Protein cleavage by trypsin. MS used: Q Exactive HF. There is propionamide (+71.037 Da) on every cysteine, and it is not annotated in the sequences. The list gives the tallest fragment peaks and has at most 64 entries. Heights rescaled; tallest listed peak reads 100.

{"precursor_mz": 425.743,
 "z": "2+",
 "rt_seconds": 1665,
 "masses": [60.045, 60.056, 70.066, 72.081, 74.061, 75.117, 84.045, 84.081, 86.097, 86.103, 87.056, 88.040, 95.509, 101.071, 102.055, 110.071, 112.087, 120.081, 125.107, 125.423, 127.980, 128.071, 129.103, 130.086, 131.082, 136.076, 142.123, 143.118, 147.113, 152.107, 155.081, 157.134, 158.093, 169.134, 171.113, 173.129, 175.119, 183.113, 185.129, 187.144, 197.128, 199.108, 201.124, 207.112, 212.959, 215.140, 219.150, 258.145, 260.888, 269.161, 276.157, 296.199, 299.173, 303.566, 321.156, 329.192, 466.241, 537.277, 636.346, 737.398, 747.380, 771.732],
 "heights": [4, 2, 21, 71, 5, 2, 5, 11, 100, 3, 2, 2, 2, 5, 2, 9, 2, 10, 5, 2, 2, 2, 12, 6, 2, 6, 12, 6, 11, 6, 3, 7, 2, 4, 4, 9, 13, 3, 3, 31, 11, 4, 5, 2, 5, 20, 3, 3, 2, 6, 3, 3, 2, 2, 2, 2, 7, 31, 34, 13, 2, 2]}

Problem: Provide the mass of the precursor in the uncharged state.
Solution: Applying (m/z − 1.00728) × 2 yields 849.471 Da.

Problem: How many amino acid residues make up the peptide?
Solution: 7 residues in total.

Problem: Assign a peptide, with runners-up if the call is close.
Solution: LTVAQYR
Conf.: secure, 99%

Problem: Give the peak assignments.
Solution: 175.119: y1+; 466.241: y3+; 537.277: y4+; 636.346: y5+; 737.398: y6+; 215.140: b2+; 158.093: y1-NH3+; 321.156: y2-NH3+; 197.128: b2-H2O+; 296.199: b3-H2O+; 187.144: a2+; 143.118: internal VA-CO; 171.113: internal VA; 173.129: internal TV-CO; 183.113: internal TV-H2O; 201.124: internal TV; 299.173: internal VAQ; 72.081: imm V; 74.061: imm T; 84.045: imm Q-NH3; 86.097: imm L/I; 101.071: imm Q; 112.087: imm R-NH3; 136.076: imm Y